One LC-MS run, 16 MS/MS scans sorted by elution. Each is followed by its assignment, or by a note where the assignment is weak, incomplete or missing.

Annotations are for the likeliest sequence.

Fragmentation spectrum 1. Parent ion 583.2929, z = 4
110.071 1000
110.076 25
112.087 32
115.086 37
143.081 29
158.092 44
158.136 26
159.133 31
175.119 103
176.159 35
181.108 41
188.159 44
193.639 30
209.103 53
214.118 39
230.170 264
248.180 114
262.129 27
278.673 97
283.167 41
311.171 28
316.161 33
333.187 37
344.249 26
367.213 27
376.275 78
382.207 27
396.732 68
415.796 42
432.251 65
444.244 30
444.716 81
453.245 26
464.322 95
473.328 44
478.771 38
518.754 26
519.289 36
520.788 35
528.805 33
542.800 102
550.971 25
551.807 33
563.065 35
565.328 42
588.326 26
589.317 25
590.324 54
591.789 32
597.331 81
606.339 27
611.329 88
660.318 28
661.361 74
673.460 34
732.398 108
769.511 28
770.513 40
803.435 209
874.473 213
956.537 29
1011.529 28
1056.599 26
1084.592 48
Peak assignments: 175.119 = y1 +R, 333.187 = y3 +AS, 432.251 = y4 +V, 519.289 = y5 +S, 590.324 = y6 +A, 661.361 = y7 +A, 732.398 = y8 +A, 803.435 = y9 +A, 874.473 = y10 +A, 1011.529 = y11 +H, 193.639 = b1^2 +(tmt)-R, 591.789 = b8^2, 660.318 = b9^2 +H, 158.092 = y1-17, 316.161 = y3-17, 278.673 = b3-98^2, 956.537 = b7-98, 478.771 = b7-98^2, 518.754 = b7-18^2, 1084.592 = b8-98, 542.800 = b8-98^2, 611.329 = b9-98^2, 115.086 = int(AA-28), 143.081 = int(AA), 181.108 = int(HA-28), 209.103 = int(HA), 214.118 = int(AAA), 110.071 = immonium H, 112.087 = immonium R-17, 230.170 = whole tag
Suggested sequence: (tmt)-RTS(ph)LGTEQHHAAAAASVASR, 0.55; (tmt)-RT(ph)SLGTEQHHAAAAASVASR, 0.35; (tmt)-RTSLGT(ph)EQHHAAAAASVASR, 0.05
Protein: Prostaglandin E2 receptor EP4 subtype (PTGER4, P35408)

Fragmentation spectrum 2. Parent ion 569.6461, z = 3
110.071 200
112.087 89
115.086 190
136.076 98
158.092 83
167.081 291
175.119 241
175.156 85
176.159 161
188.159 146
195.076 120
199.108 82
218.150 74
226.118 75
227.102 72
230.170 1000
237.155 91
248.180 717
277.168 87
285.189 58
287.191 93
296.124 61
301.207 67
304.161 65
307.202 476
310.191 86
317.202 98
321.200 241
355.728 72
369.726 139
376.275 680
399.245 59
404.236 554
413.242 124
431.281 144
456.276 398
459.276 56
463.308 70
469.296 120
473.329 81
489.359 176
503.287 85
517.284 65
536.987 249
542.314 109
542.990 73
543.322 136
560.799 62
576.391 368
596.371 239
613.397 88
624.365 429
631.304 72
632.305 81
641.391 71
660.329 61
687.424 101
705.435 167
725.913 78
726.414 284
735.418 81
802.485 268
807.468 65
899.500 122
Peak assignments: 376.275 = y1 +K(tmt), 489.359 = y2 +I, 576.391 = y3 +S, 705.435 = y4 +E, 802.485 = y5 +P, 317.202 = b1 +(tmt)-S, 237.155 = b2^2 +R, 641.391 = b4 +PA, 321.200 = b4^2, 369.726 = b5^2 +P, 687.424 = y4-18, 456.276 = b2-17, 277.168 = b3-17^2, 624.365 = b4-17, 807.468 = b6-98, 404.236 = b6-98^2, 517.284 = b8-98^2, 560.799 = b9-98^2, 613.397 = a4, 536.987 = prec-98^3, 112.087 = immonium R-17, 230.170 = whole tag
Suggested sequence: (tmt)-SRPAPS(ph)PESIK(tmt), 0.99
Formula: C66[13C]8H126N17[15N]2O24P
Calculated mass: 1705.9170 Da
Precursor error: -0.3 ppm
Bonds covered: 9 of 10
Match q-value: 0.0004
Protein: ATP-dependent RNA helicase DDX54 (DDX54, Q8TDD1)

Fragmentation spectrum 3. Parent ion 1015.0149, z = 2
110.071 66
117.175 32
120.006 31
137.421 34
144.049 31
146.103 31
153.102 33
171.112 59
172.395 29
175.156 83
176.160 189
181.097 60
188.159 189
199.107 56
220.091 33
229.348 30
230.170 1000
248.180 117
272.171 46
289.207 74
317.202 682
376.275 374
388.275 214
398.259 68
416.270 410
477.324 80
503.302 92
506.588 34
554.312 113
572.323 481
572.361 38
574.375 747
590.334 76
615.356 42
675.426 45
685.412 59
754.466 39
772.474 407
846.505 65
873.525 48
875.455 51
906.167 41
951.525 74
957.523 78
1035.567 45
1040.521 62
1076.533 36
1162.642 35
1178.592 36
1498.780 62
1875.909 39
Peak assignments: 376.275 = y1 +K(tmt), 477.324 = y2 +T, 574.375 = y3 +P, 675.426 = y4 +T, 772.474 = y5 +P, 873.525 = y6 +T, 317.202 = b1 +(tmt)-S, 416.270 = b2 +V, 503.302 = b3 +S, 590.334 = b4 +S, 754.466 = y5-18, 398.259 = b2-18, 572.323 = b4-18, 289.207 = a1, 388.275 = a2, 171.112 = int(TP-28), 181.097 = int(TP-18), 199.107 = int(TP), 230.170 = whole tag
Suggested sequence: (tmt)-SVSSPT(ph)SSNTPTPTK(tmt), 0.70; (tmt)-SVSS(ph)PTSSNTPTPTK(tmt), 0.25
Protein: Cytospin-B (SPECC1, Q5M775)

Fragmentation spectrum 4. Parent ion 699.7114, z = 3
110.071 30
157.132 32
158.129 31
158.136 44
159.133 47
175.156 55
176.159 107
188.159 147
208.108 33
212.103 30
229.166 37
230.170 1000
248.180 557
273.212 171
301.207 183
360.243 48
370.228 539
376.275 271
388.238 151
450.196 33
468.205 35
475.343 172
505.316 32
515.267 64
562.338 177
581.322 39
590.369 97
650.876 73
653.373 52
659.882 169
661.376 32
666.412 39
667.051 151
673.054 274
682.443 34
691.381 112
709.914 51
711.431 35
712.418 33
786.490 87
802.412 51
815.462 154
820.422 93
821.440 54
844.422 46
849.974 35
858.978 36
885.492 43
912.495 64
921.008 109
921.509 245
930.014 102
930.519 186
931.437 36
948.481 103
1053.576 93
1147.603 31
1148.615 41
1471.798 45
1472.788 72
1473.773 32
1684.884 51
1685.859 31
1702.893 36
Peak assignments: 376.275 = y1 +K(tmt), 505.316 = y2 +E, 562.338 = y3 +G, 691.381 = y4 +E, 820.422 = y5 +E, 948.481 = y6 +Q, 653.373 = y7^2 +K(tmt), 709.914 = y8^2 +L, 815.462 = y10^2 +PN, 301.207 = b1 +(tmt)-A, 468.205 = b2 +S(ph), 802.412 = y5-18, 849.974 = y11-98^2, 370.228 = b2-98, 450.196 = b2-18, 581.322 = b4-98, 590.369 = b7-98^2, 273.212 = a1, 667.051 = prec-98^3, 682.443 = int(PNLK(tmt)), 230.170 = whole tag
Suggested sequence: (tmt)-AS(ph)PNLK(tmt)QEEGEK(tmt), 0.99
Formula: C79[13C]12H153N19[15N]3O31P
Calculated mass: 2096.1123 Da
Precursor error: +0.0 ppm
Bonds covered: 10 of 11
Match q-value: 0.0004
Protein: Transcriptional-regulating factor 1 (TRERF1, Q96PN7)

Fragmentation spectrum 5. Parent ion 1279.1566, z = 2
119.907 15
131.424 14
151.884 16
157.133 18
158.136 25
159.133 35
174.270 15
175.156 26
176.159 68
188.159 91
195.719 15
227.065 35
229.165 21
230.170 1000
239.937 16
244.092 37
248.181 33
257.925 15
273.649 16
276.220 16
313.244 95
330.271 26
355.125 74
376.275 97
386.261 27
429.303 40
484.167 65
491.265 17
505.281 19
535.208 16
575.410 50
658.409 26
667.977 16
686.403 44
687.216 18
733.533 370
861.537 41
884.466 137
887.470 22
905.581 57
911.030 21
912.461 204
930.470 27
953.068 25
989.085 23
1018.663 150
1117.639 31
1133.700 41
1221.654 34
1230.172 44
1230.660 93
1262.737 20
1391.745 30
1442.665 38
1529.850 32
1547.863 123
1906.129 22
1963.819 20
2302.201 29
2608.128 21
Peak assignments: 376.275 = y1 +K(tmt), 733.533 = y2 +K(tmt), 905.581 = y4 +GD, 1018.663 = y5 +L, 1133.700 = y6 +D, 1262.737 = y7 +E, 1547.863 = y10 +PST, 953.068 = y11^2 +K(tmt), 1529.850 = y10-18, 227.065 = b2-98, 355.125 = b3-98, 484.167 = b4-98, 912.461 = b6-98, 1230.172 = prec-98^2, 686.403 = int(QEAK(tmt)), 230.170 = whole tag
Suggested sequence: (ac)-S(ph)DQEAK(tmt)PSTEDLGDK(tmt)K(tmt), 0.99
Formula: C97[13C]12H181N23[15N]3O41P
Calculated mass: 2556.2929 Da
Precursor error: +2.3 ppm
Bonds covered: 8 of 15
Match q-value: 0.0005
Protein: Small ubiquitin-related modifier 1 (SUMO1, P63165)

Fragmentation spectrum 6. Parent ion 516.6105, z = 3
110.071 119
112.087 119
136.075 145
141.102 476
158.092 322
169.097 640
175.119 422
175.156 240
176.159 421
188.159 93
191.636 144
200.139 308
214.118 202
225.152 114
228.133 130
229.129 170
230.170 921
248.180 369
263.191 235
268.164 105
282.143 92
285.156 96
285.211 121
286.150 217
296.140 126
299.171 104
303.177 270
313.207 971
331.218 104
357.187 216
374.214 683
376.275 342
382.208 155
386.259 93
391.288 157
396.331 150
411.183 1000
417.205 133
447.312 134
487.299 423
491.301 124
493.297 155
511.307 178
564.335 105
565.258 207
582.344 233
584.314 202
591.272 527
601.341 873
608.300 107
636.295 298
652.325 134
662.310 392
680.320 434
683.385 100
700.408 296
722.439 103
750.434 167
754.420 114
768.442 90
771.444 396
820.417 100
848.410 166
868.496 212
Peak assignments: 175.119 = y1 +R, 303.177 = y3 +GA, 374.214 = y4 +A, 487.299 = y5 +L, 601.341 = y6 +N, 700.408 = y7 +V, 771.444 = y8 +A, 868.496 = y9 +P, 411.183 = b1 +(tmt)-T(ph), 680.320 = b4 +PTA, 848.410 = b6 +PA, 158.092 = y1-17, 229.129 = y2-17, 286.150 = y3-17, 357.187 = y4-17, 584.314 = y6-17, 683.385 = y7-17, 754.420 = y8-17, 511.307 = b3-98, 591.272 = b3-18, 582.344 = b4-98, 662.310 = b4-18, 750.434 = b6-98, 652.325 = a4, 820.417 = a6, 141.102 = int(AP-28), 169.097 = int(AP), 200.139 = int(NL-28), 214.118 = int(VN), 228.133 = int(NL), 268.164 = int(PAV), 285.156 = int(AVN), 299.171 = int(NLA), 382.208 = int(PAVN), 112.087 = immonium R-17, 230.170 = whole tag
Suggested sequence: (tmt)-T(ph)PTAPAVNLAGAR, 0.99
Formula: C61[13C]4H112N18[15N]O22P
Calculated mass: 1546.8071 Da
Precursor error: +1.6 ppm
Bonds covered: 9 of 12
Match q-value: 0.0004
Protein: Serine/arginine repetitive matrix protein 2 (SRRM2, Q9UQ35)

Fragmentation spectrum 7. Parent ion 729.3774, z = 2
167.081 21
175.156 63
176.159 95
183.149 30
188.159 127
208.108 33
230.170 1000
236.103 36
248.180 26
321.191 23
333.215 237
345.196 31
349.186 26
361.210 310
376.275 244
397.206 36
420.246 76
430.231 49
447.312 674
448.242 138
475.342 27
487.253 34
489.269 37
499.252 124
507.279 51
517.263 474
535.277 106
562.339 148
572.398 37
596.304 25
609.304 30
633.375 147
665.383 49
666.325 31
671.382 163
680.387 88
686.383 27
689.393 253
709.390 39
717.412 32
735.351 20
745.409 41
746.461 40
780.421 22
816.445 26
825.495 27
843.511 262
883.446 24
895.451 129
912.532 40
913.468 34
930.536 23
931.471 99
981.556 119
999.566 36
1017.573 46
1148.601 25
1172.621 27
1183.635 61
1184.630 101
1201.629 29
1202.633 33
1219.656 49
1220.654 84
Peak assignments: 376.275 = y1 +K(tmt), 447.312 = y2 +A, 562.339 = y3 +D, 633.375 = y4 +A, 746.461 = y5 +L, 843.511 = y6 +P, 361.210 = b1 +(tmt)-M, 448.242 = b2 +S, 825.495 = y6-18, 912.532 = y7-98, 999.566 = y8-98, 430.231 = b2-18, 517.263 = b3-98, 913.468 = b7-98, 333.215 = a1, 420.246 = a2, 680.387 = prec-98^2, 397.206 = int(PLAD), 230.170 = whole tag
Suggested sequence: (tmt)-MSS(ph)PLADAK(tmt), 0.98
Formula: C54[13C]8H107N12[15N]2O21PS
Calculated mass: 1456.7403 Da
Precursor error: -0.0 ppm
Bonds covered: 8 of 8
Protein: Nuclear pore complex protein Nup153 (NUP153, P49790)

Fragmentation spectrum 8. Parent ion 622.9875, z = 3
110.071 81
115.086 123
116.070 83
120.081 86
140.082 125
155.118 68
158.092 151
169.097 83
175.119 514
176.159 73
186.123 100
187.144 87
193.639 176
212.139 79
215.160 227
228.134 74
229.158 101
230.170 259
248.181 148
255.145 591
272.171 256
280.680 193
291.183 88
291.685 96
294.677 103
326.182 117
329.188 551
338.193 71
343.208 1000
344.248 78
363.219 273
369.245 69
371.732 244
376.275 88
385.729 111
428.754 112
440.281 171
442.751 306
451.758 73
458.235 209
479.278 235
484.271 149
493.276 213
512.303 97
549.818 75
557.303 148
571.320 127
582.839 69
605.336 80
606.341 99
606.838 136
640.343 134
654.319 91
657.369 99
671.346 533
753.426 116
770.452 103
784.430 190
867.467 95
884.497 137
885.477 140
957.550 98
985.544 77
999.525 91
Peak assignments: 175.119 = y1 +R, 272.171 = y2 +P, 343.208 = y3 +A, 458.235 = y4 +D, 557.303 = y5 +V, 671.346 = y6 +N, 784.430 = y7 +L, 885.477 = y8 +T, 999.525 = y9 +N, 193.639 = b1^2 +(tmt)-R, 229.158 = b2^2 +A, 294.677 = b3^2 +M, 158.092 = y1-17, 255.145 = y2-17, 326.182 = y3-17, 654.319 = y6-17, 867.467 = y8-18, 440.281 = b2-17, 571.320 = b3-17, 657.369 = b4-98, 329.188 = b4-98^2, 770.452 = b5-98, 385.729 = b5-98^2, 884.497 = b6-98, 442.751 = b6-98^2, 985.544 = b7-98, 493.276 = b7-98^2, 549.818 = b8-98^2, 606.838 = b9-98^2, 169.097 = int(AP), 228.134 = int(LN), 230.170 = whole tag
Suggested sequence: (tmt)-RAMS(ph)LNTLNVDAPR, 0.99
Formula: C72[13C]4H133N23[15N]O26PS
Calculated mass: 1865.9386 Da
Precursor error: +1.1 ppm
Bonds covered: 12 of 13
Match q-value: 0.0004
Protein: Kinesin light chain 3 (KLC3, Q6P597)

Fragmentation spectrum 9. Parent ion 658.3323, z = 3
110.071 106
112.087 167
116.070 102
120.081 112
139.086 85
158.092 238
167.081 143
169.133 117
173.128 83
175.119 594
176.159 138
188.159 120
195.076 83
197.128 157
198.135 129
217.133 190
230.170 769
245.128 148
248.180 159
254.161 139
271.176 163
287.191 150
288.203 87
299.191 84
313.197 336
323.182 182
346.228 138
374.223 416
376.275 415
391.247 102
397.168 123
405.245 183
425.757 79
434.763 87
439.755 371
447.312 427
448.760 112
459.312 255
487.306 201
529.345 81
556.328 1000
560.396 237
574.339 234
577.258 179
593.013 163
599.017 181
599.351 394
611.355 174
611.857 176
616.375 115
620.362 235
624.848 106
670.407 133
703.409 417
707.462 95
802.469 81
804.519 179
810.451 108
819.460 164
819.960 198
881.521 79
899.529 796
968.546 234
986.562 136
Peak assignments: 175.119 = y1 +R, 288.203 = y2 +I, 529.345 = y4 +LQ, 616.375 = y5 +S, 703.409 = y6 +S, 802.469 = y7 +V, 899.529 = y8 +P, 287.191 = b1 +(tmt)-G, 374.223 = b2 +S, 487.306 = b3 +L, 158.092 = y1-17, 271.176 = y2-17, 599.351 = y5-17, 881.521 = y8-18, 968.546 = y9-98, 611.355 = y11-98^2, 556.328 = b4-98, 405.245 = b6-98^2, 577.258 = b8-18^2, 346.228 = a2, 459.312 = a3, 169.133 = int(PV-28), 197.128 = int(PV), 254.161 = int(PR), 112.087 = immonium R-17, 230.170 = whole tag, 611.857 = y11-98^2 13C
Suggested sequence: (tmt)-GSLS(ph)PRS(ph)PVSSLQIR, 0.99
Formula: C75[13C]4H140N23[15N]O30P2
Calculated mass: 1971.9747 Da
Precursor error: +0.2 ppm
Bonds covered: 10 of 14
Protein: Protein AF-10 (MLLT10, P55197)

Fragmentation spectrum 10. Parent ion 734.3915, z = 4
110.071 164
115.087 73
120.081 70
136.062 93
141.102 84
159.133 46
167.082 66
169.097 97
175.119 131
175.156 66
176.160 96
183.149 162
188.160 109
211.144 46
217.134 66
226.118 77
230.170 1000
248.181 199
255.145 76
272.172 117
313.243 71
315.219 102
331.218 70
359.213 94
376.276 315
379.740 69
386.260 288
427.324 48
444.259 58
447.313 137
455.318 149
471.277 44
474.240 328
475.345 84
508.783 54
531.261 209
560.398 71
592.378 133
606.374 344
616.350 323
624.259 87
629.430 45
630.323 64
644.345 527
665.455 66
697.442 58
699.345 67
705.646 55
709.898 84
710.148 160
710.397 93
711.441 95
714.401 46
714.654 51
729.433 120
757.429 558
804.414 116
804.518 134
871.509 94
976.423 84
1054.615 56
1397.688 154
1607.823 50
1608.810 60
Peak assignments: 175.119 = y1 +R, 272.172 = y2 +P, 629.430 = y3 +K(tmt), 315.219 = y3^2, 379.740 = y4^2 +E, 444.259 = y5^2 +E, 508.783 = y6^2 +E, 630.323 = y9^2 +GGE, 359.213 = b1 +(tmt)-E, 474.240 = b2 +D, 531.261 = b3 +G, 644.345 = b4 +L, 757.429 = b5 +L, 606.374 = b7^2 +PK(tmt), 711.441 = b9^2 +PL, 255.145 = y2-17, 331.218 = a1, 616.350 = a4, 729.433 = a5, 709.898 = prec-98^4, 665.455 = int(LPK(tmt)P), 230.170 = whole tag, 710.148 = prec-98^4 13C, 710.397 = prec-98^4 13C2
Suggested sequence: (tmt)-EDGLLPK(tmt)PLSS(ph)GGEEEEK(tmt)PR, 0.55; (tmt)-EDGLLPK(tmt)PLS(ph)SGGEEEEK(tmt)PR, 0.45
Protein: Cell cycle and apoptosis regulator protein 2 (CCAR2, Q8N163)

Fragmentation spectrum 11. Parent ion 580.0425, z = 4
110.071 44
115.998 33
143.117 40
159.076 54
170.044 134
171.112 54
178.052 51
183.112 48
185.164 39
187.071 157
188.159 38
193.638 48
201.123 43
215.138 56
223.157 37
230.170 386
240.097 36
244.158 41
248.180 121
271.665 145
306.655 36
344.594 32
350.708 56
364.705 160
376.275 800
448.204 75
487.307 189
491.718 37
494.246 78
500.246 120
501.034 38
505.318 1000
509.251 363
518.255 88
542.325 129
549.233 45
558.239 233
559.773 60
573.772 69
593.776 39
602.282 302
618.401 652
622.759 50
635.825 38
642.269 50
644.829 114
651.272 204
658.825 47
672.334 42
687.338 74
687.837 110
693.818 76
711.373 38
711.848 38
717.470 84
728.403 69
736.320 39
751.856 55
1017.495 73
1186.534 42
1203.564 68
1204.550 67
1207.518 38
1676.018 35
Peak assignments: 376.275 = y1 +K(tmt), 505.318 = y2 +E, 618.401 = y3 +L, 717.470 = y4 +V, 193.638 = b1^2 +(tmt)-R, 558.239 = b7^2, 622.759 = b8^2 +E, 651.272 = b9^2 +G, 736.320 = b11^2 +IG, 487.307 = y2-18, 244.158 = y2-18^2, 542.325 = b3-98, 271.665 = b3-98^2, 728.403 = b4-98, 364.705 = b4-98^2, 448.204 = b5-18^2, 491.718 = b6-18^2, 1017.495 = b7-98, 509.251 = b7-98^2, 549.233 = b7-18^2, 573.772 = b8-98^2, 1203.564 = b9-98, 602.282 = b9-98^2, 642.269 = b9-18^2, 658.825 = b10-98^2, 687.338 = b11-98^2, 751.856 = b12-98^2, 143.117 = int(GI-28), 159.076 = int(EG-28), 171.112 = int(GI), 187.071 = int(EG), 230.170 = whole tag, 687.837 = b11-98^2 13C
Suggested sequence: (tmt)-RSS(ph)WSSDEGIGEVLEK(tmt), 0.65; (tmt)-RS(ph)SWSSDEGIGEVLEK(tmt), 0.35
Protein: Transmembrane protein 94 (TMEM94, Q12767)

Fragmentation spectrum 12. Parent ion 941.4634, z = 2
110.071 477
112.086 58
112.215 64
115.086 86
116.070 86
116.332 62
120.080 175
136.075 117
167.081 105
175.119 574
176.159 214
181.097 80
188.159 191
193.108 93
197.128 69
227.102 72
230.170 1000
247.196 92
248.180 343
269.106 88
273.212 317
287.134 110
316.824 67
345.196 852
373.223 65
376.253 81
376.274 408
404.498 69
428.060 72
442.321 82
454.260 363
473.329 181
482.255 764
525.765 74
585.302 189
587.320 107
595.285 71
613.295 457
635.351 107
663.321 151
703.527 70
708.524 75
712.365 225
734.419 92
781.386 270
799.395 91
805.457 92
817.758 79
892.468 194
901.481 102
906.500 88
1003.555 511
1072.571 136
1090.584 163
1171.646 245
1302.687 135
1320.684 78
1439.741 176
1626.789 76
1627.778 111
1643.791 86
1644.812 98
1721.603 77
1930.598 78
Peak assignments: 175.119 = y1 +R, 635.351 = y5, 734.419 = y6 +V, 805.457 = y7 +A, 906.500 = y8 +T, 1003.555 = y9 +P, 345.196 = b1 +(tmt)-D, 482.255 = b2 +H, 613.295 = b3 +M, 712.365 = b4 +V, 287.134 = y2-17, 1072.571 = y10-98, 1171.646 = y11-98, 1302.687 = y12-98, 1439.741 = y13-98, 595.285 = b3-18, 781.386 = b5-98, 525.765 = b8-98^2, 454.260 = a2, 585.302 = a3, 892.468 = prec-98^2, 269.106 = int(HM), 587.320 = int(PTAVAF), 110.071 = immonium H, 112.086 = immonium R-17, 120.080 = immonium F, 230.170 = whole tag
Suggested sequence: (tmt)-DHMVS(ph)PTAVAFLER, 0.99
Formula: C77[13C]4H130N20[15N]O26PS
Calculated mass: 1880.9059 Da
Precursor error: +3.4 ppm
Bonds covered: 10 of 13
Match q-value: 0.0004
Protein: Syntaxin-10 (STX10, O60499)

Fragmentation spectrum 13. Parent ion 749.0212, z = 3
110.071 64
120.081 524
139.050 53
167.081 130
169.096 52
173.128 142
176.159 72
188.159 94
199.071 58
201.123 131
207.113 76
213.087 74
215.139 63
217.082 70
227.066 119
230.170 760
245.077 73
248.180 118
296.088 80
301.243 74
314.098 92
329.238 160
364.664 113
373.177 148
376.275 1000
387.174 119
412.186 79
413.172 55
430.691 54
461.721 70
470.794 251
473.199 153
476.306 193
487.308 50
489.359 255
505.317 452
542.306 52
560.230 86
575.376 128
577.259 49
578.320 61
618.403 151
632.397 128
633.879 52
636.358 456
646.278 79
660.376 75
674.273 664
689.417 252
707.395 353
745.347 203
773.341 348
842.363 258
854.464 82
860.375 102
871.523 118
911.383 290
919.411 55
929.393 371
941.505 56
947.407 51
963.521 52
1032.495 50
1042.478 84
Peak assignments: 376.275 = y1 +K(tmt), 505.317 = y2 +E, 636.358 = y3 +M, 707.395 = y4 +A, 854.464 = y5 +F, 473.199 = b1 +(tmt)-Y(ph), 560.230 = b2 +S, 674.273 = b3 +N, 773.341 = b4 +V, 860.375 = b5 +S, 947.407 = b6 +S, 487.308 = y2-18, 842.363 = b5-18, 929.393 = b6-18, 1042.478 = b7-18, 646.278 = a3, 745.347 = a4, 919.411 = a6, 173.128 = int(SI-28), 201.123 = int(SI), 217.082 = int(ED-28), 227.066 = int(ED-18), 245.077 = int(ED), 120.081 = immonium F, 230.170 = whole tag
Suggested sequence: (tmt)-Y(ph)SNVSSIEDSFAMEK(tmt), 0.99
Formula: C89[13C]8H152N19[15N]2O35PS
Calculated mass: 2244.0427 Da
Precursor error: -0.4 ppm
Bonds covered: 11 of 14
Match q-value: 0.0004
Protein: Zinc finger protein 185 (ZNF185, O15231)

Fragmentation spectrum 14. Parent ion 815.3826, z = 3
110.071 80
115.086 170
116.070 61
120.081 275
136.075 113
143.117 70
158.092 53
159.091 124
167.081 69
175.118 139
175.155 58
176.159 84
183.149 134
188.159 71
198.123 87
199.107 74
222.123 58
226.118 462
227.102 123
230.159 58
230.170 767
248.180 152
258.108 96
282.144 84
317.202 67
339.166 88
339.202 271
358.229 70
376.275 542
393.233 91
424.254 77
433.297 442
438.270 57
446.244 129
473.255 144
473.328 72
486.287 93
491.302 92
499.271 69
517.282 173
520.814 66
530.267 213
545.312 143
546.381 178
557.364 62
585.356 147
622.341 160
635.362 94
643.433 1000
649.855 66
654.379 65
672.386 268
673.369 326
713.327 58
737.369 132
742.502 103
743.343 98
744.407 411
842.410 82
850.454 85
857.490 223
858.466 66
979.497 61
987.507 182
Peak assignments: 175.118 = y1 +R, 530.267 = y6, 358.229 = b1 +(tmt)-Q, 486.287 = b2 +Q, 585.356 = b3 +V, 672.386 = b4 +S, 858.466 = b5 +W, 987.507 = b6 +E, 158.092 = y1-17, 743.343 = y9-98, 842.410 = y10-98, 654.379 = b4-18, 557.364 = a3, 120.081 = immonium F, 159.091 = immonium W, 230.170 = whole tag
Suggested sequence: (tmt)-QQVSWEQEFLVGSS(ph)PGGSGR, 0.75; (tmt)-QQVSWEQEFLVGS(ph)SPGGSGR, 0.25
Protein: Spindlin interactor and repressor of chromatin-binding protein (SPINDOC, Q9BUA3)

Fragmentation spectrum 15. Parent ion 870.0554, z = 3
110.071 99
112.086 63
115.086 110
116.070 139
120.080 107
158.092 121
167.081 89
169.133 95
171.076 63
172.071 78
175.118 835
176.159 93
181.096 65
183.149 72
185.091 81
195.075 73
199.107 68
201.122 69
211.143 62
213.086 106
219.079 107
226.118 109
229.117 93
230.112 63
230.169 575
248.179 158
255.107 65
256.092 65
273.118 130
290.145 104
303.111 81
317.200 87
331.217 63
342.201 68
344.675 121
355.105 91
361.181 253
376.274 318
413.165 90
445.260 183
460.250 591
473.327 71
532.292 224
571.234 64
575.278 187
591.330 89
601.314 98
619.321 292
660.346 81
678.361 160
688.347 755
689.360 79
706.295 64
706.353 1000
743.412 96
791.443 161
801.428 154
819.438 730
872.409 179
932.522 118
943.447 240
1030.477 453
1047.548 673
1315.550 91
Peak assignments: 175.118 = y1 +R, 290.145 = y2 +D, 361.181 = y3 +A, 181.096 = y3^2, 460.250 = y4 +V, 575.278 = y5 +D, 317.200 = b1 +(tmt)-S, 445.260 = b2 +Q, 532.292 = b3 +S, 619.321 = b4 +S, 706.353 = b5 +S, 819.438 = b6 +L, 932.522 = b7 +L, 1047.548 = b8 +D, 158.092 = y1-17, 273.118 = y2-17, 872.409 = y8-98, 943.447 = y9-98, 1030.477 = y10-98, 601.314 = b4-18, 688.347 = b5-18, 801.428 = b6-18, 591.330 = a4, 678.361 = a5, 791.443 = a6, 172.071 = int(GN), 201.122 = int(SL), 219.079 = int(MS), 229.117 = int(LD), 303.111 = int(MGN), 342.201 = int(LLD), 112.086 = immonium R-17, 230.169 = whole tag
Suggested sequence: (tmt)-SQSSSLLDMGNMSAS(ph)DLDVADR, 0.98
Formula: C98[13C]4H172N28[15N]O44PS2
Calculated mass: 2607.1397 Da
Precursor error: +1.8 ppm
Bonds covered: 13 of 21
Protein: Exocyst complex component 1 (EXOC1, Q9NV70)

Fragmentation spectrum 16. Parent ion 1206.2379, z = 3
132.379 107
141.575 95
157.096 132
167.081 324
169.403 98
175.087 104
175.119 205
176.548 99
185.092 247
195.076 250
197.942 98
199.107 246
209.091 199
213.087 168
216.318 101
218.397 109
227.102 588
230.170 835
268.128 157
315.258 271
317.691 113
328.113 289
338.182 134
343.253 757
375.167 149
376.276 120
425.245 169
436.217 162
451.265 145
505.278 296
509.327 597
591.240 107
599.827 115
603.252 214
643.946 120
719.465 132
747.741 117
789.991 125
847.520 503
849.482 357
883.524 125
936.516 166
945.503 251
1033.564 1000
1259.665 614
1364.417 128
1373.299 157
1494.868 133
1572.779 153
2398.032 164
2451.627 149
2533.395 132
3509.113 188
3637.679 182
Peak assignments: 175.119 = y1 +R, 338.182 = y2 +Y, 451.265 = y3 +I, 849.482 = y7, 425.245 = y7^2, 936.516 = y8 +S, 1033.564 = y9 +P, 1259.665 = y11 +PE, 1572.779 = y14 +PSE, 343.253 = b1 +(tmt)-I, 945.503 = b6, 509.327 = b3-98, 719.465 = b5-98, 847.520 = b6-98, 315.258 = a1, 157.096 = int(PS-28), 167.081 = int(PS-18), 185.092 = int(PS), 199.107 = int(TP), 209.091 = int(PE-18), 213.087 = int(PD), 227.102 = int(PE), 328.113 = int(PDD), 603.252 = int(PS(ph)PLQ), 230.170 = whole tag
Suggested sequence: (tmt)-IPS(ph)PLQPEMQGTPDDEPSEPEPSPSTLIYR, 0.90
Formula: C152[13C]4H244N36[15N]O57PS
Calculated mass: 3615.6895 Da
Precursor error: +0.7 ppm
Bonds covered: 10 of 29
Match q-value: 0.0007
Protein: Protein lin-37 homolog (LIN37, Q96GY3)

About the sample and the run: Sample: Homo sapiens. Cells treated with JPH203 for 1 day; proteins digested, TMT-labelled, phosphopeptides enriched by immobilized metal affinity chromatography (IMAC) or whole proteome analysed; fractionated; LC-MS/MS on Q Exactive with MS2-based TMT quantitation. Sample details: strain: KKU-213; material: biliary tract cancer cells; extract: IMAC phosphopeptide enrichment. The digestion used trypsin. The peptides were measured on Q Exactive.